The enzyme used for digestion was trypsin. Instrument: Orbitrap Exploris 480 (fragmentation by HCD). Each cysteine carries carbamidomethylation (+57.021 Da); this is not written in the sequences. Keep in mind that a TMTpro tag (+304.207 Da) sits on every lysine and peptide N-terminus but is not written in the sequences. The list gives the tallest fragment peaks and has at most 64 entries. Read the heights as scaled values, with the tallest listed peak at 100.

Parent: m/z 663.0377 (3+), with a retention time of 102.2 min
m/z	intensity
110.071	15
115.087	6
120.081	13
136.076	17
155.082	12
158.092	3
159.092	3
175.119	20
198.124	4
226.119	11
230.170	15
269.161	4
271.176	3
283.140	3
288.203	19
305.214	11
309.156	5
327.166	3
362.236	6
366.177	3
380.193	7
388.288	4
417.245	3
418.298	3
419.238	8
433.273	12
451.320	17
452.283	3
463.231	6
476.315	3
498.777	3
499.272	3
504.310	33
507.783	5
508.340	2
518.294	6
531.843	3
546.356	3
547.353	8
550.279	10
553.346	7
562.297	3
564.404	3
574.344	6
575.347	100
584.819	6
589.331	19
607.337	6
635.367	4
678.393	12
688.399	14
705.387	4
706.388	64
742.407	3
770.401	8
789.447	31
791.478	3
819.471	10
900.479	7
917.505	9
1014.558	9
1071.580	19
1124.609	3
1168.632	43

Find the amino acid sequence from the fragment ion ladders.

From precursor m/z 663.0377 and charge 3+, the neutral mass comes to 1986.091 Da.

From the C-terminus, the y series, with water plus one proton (19.018) as its origin:
y1 175.119: +156.101 = R
y2 288.203: +113.084 = L/I
y3 417.245: +129.042 = E
y4 518.294: +101.049 = T
y5 589.331: +71.037 = A
y6 688.399: +99.068 = V
y7 789.447: +101.048 = T
y8 917.505: +128.058 = Q
y9 1014.558: +97.053 = P
y10 1071.580: +57.022 = G
y11 1168.632: +97.052 = P
From the final y ion to the whole peptide (MH+): 818.47 = a gap, not read here

b series from the N-terminal end, starting value H+ (1.007):
b1 362.236: +361.229 = G with the terminal +304.21
b2 433.273: +71.037 = A
b3 504.310: +71.037 = A
b4 575.347: +71.037 = A
b5 706.388: +131.041 = M
b6 819.471: +113.083 = L/I

The peptide comes out as GAAAMIPGPQTVATEIR, calculated mass 1986.089 Da. Caveat: nothing in these steps tells L from I.

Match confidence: 99%
Ions assigned: 155.082 -> int PG, 158.092 -> y1-17, 175.119 -> y1, 198.124 -> int PQ-28, 226.119 -> int PQ, 271.176 -> y2-17, 283.140 -> int GPQ, 288.203 -> y2, 305.214 -> cleaved tag, 309.156 -> int PQT-18, 327.166 -> int PQT, 362.236 -> b1, 380.193 -> int PGPQ, 417.245 -> y3, 433.273 -> b2, 476.315 -> a3, 498.777 -> y9-18(2+), 499.272 -> y9-17(2+), 504.310 -> b3, 507.783 -> y9(2+), 518.294 -> y4, 547.353 -> a4, 575.347 -> b4, 584.819 -> y11(2+), 589.331 -> y5, 678.393 -> a5, 688.399 -> y6, 706.388 -> b5, 742.407 -> y14(2+), 789.447 -> y7, 791.478 -> a6, 819.471 -> b6, 900.479 -> y8-17, 917.505 -> y8, 1014.558 -> y9, 1071.580 -> y10, 1168.632 -> y11